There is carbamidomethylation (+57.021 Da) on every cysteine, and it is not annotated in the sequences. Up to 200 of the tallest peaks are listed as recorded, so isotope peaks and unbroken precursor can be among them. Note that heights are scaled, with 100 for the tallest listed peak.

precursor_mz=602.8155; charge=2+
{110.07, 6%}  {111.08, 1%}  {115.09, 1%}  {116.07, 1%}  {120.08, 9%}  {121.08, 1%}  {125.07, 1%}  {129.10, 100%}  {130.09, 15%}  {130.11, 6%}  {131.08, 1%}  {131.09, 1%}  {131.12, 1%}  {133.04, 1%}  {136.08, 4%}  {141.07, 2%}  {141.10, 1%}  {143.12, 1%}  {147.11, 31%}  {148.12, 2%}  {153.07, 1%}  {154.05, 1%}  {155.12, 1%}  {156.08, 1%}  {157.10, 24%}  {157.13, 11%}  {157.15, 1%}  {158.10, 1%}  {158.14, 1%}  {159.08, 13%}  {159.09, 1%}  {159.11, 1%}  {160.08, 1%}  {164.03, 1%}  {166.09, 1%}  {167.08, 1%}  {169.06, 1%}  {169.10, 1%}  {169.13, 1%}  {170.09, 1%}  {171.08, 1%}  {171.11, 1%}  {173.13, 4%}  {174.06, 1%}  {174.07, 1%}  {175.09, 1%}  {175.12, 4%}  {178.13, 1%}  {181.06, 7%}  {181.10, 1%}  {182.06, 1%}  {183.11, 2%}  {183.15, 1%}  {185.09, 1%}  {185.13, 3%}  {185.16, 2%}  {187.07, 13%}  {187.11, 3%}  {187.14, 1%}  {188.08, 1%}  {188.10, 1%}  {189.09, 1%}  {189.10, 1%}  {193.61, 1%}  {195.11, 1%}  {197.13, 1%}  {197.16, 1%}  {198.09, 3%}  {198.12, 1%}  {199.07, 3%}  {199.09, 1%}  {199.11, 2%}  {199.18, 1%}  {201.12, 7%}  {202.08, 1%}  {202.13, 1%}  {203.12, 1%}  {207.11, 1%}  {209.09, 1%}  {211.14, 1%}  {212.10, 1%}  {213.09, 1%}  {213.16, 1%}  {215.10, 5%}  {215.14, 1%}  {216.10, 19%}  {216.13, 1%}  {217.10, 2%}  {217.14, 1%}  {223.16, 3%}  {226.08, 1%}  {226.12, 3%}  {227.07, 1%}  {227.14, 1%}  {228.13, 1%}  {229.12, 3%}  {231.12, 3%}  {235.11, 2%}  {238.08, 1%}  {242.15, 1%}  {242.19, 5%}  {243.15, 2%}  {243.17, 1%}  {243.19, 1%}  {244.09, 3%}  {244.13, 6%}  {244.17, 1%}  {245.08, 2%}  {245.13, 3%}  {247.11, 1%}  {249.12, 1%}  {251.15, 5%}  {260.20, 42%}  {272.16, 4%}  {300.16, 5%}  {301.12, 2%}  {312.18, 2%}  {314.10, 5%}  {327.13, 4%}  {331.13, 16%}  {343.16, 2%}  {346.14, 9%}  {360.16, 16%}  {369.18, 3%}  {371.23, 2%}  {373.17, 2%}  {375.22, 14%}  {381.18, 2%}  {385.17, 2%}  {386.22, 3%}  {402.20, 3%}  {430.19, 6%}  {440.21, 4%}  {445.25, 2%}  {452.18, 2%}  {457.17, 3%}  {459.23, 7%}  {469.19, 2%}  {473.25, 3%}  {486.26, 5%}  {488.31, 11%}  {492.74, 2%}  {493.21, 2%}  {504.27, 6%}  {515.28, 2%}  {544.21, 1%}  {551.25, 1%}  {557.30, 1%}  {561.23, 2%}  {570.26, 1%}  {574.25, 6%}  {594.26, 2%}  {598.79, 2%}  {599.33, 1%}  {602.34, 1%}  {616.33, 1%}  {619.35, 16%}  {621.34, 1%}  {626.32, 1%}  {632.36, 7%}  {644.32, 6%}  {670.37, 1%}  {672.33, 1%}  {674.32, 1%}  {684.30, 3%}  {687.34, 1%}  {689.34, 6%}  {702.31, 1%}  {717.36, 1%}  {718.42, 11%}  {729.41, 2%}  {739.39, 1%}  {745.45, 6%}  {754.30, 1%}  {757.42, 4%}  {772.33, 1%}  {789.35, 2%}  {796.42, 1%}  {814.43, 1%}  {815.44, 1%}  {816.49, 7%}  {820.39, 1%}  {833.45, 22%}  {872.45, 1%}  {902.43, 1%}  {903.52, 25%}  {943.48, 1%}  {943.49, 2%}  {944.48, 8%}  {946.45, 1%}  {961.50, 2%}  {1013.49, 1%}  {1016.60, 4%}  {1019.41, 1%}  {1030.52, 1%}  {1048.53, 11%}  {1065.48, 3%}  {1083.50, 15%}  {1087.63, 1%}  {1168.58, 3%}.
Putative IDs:
1) GVSQDVMLDIK (prob. 0.99)
Modified residues: none
Chemical formula: C51H89N13O18S
Error: -0.4 ppm
Explained intensity: 58%
Backbone bonds with an ion: 9 of 10
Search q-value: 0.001
Protein: Transmembrane emp24 domain-containing protein bai isoform X1 (LOC118275425, A0A9R0EUH0)
Organism: Spodoptera frugiperda
Fragment assignments: 147.11 -> y1, 260.20 -> y2, 375.22 -> y3, 488.31 -> y4, 619.35 -> y5, 718.42 -> y6, 833.45 -> y7, 961.50 -> y8, 1048.53 -> y9, 157.10 -> b2, 244.13 -> b3, 130.09 -> y1-NH3, 242.19 -> y2-H2O, 243.17 -> y2-NH3, 943.49 -> y8-H2O, 944.48 -> y8-NH3, 1030.52 -> y9-H2O, 226.12 -> b3-H2O, 129.10 -> a2, 216.13 -> a3, 159.11 -> internal-VS-CO, 169.10 -> internal-VS-H2O, 187.11 -> internal-VS, 188.10 -> internal-SQ-CO, 198.09 -> internal-SQ-H2O, 201.12 -> internal-LD-CO, 203.12 -> internal-VM-CO, 215.10 -> internal-DV, 216.10 -> internal-SQ, 217.14 -> internal-ML-CO, 229.12 -> internal-LD, 231.12 -> internal-VM, 244.09 -> internal-QD, 245.13 -> internal-ML, 331.13 -> internal-SQD, 343.16 -> internal-QDV, 346.14 -> internal-DVM, 360.16 -> internal-MLD, 430.19 -> internal-VSQD, 459.23 -> internal-DVML, 473.25 -> internal-MLDI, 130.11 -> a2 isotope, 131.09 -> y1-NH3 isotope, 148.12 -> y1 isotope, 199.09 -> internal-SQ-H2O isotope, 202.13 -> internal-LD-CO isotope, 217.10 -> internal-SQ isotope, 243.19 -> y2-H2O isotope

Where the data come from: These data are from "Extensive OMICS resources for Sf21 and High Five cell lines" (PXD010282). The study covers Spodoptera frugiperda and Trichoplusia ni. Sample conditions: strain: Sf21; material: cells; extract: tryptic peptides, high pH reversed-phase prefractionated; method: MaxQuant Andromeda peak list, HCD FTMS. Protease: trypsin. The peak lists were processed by MaxQuant, which moves fragments of known charge to their 1+ m/z.